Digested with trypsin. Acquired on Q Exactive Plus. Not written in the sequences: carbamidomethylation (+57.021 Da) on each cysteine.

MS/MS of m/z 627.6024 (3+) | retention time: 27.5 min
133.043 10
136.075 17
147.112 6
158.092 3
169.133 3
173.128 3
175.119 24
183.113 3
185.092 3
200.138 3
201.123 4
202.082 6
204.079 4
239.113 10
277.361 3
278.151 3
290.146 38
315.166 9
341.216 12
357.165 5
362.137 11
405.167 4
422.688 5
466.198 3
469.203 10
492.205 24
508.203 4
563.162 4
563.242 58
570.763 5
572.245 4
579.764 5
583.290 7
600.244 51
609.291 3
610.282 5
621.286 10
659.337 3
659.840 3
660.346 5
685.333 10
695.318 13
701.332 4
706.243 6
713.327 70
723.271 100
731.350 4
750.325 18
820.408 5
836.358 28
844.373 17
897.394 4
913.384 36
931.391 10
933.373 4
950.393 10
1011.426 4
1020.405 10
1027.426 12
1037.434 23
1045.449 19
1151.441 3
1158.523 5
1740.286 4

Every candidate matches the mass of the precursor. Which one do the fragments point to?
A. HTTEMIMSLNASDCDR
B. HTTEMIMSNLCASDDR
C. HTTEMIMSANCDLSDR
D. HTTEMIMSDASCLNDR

B: HTTEMIMSNLCASDDR. Matched b and y fragment ions: 17 for A, 22 for B, 13 for C and 13 for D.

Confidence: 99%
Peak labels: 133.043 [immonium C(cam)] | 158.092 [y1-NH3] | 175.119 [y1] | 202.082 [int(SN)] | 239.113 [b2] | 290.146 [y2] | 315.166 [int(SNL)] | 357.165 [b6²⁺] | 362.137 [y6²⁺] | 405.167 [y3] | 422.688 [b7²⁺] | 466.198 [b8²⁺] | 469.203 [b4] | 492.205 [y4] | 563.242 [y5] | 570.763 [b10-H2O²⁺] | 572.245 [a5] | 579.764 [b10²⁺] | 600.244 [b5] | 685.333 [a6] | 695.318 [b6-H2O] | 706.243 [y6-NH3] | 713.327 [b6] | 723.271 [y6] | 836.358 [y7] | 844.373 [b7] | 913.384 [b8-H2O] | 931.391 [b8] | 933.373 [y8-NH3] | 950.393 [y8] | 1020.405 [y9-NH3] | 1027.426 [b9-H2O] | 1037.434 [y9] | 1045.449 [b9] | 1151.441 [y10-NH3] | 1158.523 [b10]